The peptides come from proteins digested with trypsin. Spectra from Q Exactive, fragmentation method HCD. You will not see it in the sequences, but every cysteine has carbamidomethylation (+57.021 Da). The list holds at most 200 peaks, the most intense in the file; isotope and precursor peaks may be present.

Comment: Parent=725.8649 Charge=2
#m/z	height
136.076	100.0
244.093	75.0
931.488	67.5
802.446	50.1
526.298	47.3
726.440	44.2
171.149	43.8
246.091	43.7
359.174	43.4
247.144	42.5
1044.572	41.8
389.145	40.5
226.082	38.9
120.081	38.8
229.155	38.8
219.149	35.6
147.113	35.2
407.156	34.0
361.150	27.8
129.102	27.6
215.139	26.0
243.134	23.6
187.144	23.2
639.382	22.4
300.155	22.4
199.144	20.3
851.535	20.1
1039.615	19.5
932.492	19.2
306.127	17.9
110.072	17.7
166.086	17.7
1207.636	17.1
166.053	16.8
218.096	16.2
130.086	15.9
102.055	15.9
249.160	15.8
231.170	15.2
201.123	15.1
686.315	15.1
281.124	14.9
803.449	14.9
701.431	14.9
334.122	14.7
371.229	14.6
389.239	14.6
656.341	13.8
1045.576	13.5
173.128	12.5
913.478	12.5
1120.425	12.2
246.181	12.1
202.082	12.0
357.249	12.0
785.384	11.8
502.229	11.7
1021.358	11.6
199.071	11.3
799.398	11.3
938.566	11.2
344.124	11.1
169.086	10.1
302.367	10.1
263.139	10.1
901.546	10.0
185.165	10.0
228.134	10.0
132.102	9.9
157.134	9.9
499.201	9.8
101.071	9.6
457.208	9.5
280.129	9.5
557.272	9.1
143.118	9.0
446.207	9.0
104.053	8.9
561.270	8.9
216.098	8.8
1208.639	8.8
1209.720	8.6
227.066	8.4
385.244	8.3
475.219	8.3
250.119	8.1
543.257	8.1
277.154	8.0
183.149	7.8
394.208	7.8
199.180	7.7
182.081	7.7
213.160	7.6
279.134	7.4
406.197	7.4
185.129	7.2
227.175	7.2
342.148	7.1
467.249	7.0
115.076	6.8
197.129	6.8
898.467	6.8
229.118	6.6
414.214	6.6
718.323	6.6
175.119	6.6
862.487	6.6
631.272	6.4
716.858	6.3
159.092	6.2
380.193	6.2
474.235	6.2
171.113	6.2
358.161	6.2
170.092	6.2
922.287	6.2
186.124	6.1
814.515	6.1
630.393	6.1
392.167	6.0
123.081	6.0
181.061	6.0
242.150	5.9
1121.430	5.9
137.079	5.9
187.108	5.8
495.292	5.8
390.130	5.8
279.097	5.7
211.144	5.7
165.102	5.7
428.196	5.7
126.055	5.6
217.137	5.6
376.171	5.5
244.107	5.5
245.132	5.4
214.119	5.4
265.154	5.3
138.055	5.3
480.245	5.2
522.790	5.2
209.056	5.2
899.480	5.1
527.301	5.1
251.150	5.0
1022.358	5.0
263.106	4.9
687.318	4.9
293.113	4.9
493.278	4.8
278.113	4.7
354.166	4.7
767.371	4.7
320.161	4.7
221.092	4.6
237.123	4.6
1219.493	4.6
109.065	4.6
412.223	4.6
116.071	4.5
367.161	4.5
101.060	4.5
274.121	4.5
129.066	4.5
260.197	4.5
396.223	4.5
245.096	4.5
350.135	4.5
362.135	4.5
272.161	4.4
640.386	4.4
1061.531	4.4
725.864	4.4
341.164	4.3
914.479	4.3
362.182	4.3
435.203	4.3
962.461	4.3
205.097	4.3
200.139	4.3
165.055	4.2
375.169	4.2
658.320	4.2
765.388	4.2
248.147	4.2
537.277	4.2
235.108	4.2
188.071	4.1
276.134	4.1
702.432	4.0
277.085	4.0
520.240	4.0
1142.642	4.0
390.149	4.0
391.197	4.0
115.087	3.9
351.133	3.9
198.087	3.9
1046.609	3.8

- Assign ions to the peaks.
  102.055 a1+ | 110.072 H immonium | 129.102 y1-H2O+ | 130.086 y1-NH3+ | 136.076 Y immonium | 137.079 Y immonium M+1 | 147.113 y1+ | 215.139 internal LE-CO | 216.098 a2+ | 226.082 b2-H2O+ | 227.066 b2-NH3+ | 229.155 y2-NH3+ | 243.134 internal LE | 244.093 b2+ | 245.096 b2+ M+1 | 246.181 y2+ | 249.160 internal YL-CO | 250.119 internal NY-CO | 251.150 internal LH | 277.154 internal YL | 278.113 internal NY | 281.124 internal HE[+14.0157] | 293.113 internal EY | 362.182 internal HE[+14.0157]V-H2O | 371.229 y3-H2O+ | 380.193 internal HE[+14.0157]V | 389.145 b3-H2O+ | 389.239 y3+ | 390.130 b3-NH3+ | 390.149 b3-H2O+ M+1 | 391.197 internal NYL | 394.208 internal LHE[+14.0157] | 406.197 internal YLE | 407.156 b3+ | 414.214 internal YLH | 493.278 internal LHE[+14.0157]V | 502.229 b4-H2O+ | 520.240 b4+ | 522.790 y8++ | 526.298 y4+ | 527.301 y4+ M+1 | 543.257 internal EYLH | 557.272 internal YLHE[+14.0157] | 631.272 b5-H2O+ | 639.382 y5+ | 640.386 y5+ M+1 | 716.858 p-H2O++ | 725.864 p++ | 802.446 y6+ | 803.449 y6+ M+1 | 913.478 y7-H2O+ | 914.479 y7-H2O+ M+1 | 931.488 y7+ | 932.492 y7+ M+1 | 1044.572 y8+ | 1045.576 y8+ M+1 | 1207.636 y9+ | 1208.639 y9+ M+1

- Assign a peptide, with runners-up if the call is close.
  ENYLEYLHE[+14.0157]VK, 0.90

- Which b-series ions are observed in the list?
  b2, b3 and b4.

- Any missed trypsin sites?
  No missed sites.